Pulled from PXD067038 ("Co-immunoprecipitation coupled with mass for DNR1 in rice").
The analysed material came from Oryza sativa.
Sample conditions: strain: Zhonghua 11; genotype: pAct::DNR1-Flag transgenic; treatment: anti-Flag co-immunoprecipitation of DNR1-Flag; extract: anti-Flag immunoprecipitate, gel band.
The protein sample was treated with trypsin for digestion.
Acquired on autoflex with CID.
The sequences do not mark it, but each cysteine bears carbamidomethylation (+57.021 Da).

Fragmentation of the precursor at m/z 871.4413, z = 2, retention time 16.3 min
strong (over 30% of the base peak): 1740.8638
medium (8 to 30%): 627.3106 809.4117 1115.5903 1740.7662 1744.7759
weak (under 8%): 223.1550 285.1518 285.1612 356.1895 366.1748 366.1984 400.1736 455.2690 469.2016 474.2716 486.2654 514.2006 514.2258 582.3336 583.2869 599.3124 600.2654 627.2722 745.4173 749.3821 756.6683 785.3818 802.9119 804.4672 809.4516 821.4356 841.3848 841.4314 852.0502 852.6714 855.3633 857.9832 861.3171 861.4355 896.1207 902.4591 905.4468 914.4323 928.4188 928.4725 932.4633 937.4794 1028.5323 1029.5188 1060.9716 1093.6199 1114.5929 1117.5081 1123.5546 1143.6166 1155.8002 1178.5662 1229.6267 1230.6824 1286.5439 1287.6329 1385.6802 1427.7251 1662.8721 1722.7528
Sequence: HIDFSLTSPFGGGPPGR
Match confidence: 0.60
Also possible: TWRRGDAGAGGGISPAGR (prob. 0.05)
Different peptides fit this precursor.
Precursor neutral mass: 1740.868 Da
Matched peaks for the first candidate: 223.1550: a2 | 366.1748: b3 | 802.9119: y16^2+ | 841.4314: y9 | 928.4725: y10 | 1029.5188: y11 | 1229.6267: y13